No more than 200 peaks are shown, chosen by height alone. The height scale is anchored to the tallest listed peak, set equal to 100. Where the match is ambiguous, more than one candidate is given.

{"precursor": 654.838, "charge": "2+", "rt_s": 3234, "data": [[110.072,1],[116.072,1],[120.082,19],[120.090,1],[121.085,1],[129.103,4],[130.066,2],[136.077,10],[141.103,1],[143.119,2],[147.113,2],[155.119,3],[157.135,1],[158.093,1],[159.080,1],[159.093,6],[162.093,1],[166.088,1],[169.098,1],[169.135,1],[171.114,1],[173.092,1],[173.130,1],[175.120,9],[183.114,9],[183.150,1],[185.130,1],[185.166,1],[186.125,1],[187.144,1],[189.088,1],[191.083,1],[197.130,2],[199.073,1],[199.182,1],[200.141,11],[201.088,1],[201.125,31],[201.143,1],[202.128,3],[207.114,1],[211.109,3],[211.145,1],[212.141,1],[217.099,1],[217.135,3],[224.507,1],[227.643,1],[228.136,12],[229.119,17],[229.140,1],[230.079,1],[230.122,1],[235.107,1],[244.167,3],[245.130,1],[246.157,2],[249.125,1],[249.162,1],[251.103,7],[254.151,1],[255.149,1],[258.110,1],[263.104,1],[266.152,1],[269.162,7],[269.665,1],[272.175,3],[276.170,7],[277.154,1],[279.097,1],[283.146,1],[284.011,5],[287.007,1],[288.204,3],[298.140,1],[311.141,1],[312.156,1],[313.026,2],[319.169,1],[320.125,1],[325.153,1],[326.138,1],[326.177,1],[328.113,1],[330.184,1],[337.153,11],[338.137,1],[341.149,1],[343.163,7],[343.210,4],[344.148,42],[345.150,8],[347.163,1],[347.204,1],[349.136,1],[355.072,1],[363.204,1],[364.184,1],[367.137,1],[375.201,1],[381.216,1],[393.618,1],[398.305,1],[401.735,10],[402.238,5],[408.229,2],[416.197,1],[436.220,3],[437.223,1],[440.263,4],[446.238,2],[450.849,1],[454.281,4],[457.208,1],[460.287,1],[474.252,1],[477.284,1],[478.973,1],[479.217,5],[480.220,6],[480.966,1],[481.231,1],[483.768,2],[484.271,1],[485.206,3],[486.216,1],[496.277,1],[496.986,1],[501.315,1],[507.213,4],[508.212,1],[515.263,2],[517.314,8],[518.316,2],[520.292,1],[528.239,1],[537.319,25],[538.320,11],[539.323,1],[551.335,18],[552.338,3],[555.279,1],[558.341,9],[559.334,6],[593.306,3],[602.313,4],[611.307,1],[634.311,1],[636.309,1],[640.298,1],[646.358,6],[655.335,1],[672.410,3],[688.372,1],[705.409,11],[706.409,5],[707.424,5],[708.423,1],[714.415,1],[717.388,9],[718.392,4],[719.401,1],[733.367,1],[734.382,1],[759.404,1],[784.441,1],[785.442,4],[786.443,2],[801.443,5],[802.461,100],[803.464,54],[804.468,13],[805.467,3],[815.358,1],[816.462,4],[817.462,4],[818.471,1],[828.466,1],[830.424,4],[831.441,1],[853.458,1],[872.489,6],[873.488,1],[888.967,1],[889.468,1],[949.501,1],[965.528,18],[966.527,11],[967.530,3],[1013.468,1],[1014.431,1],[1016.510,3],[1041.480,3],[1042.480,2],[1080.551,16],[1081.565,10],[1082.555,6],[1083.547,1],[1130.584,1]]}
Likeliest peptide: N(+0.98)LDYPFGNVLR
Posterior probability: 99%
Modified residues: deamidation on N1
Chemical formula: C60H89N15O18
Theoretical neutral mass: 1307.6510 Da
Taxon: Homo sapiens
Matched peaks:
175.120 y1
288.204 y2
501.315 y4
558.341 y5
705.409 y6
802.461 y7
401.735 y7²⁺
965.528 y8
1080.551 y9
229.119 b2
344.148 b3
507.213 b4
158.093 y1-NH3
785.442 y7-NH3
211.109 b2-H2O
326.138 b3-H2O
201.125 a2
479.217 a4
217.135 PF-CO internal
245.130 PF internal
251.103 DY-CO internal
279.097 DY internal
416.197 PFGN internal
515.263 PFGNV internal
120.082 Imm-F
136.077 Imm-Y
121.085 Imm-F M+1
202.128 a2 M+1
230.122 b2 M+1
345.150 b3 M+1
402.238 y7²⁺ M+1
508.212 b4 M+1
706.409 y6 M+1
786.443 y7-NH3 M+1
803.464 y7 M+1
804.468 y7 M+2
805.467 y7 M+3
966.527 y8 M+1
967.530 y8 M+2

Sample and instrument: Sample origin: Homo sapiens. Digest: trypsin. The fragmentation method was HCD.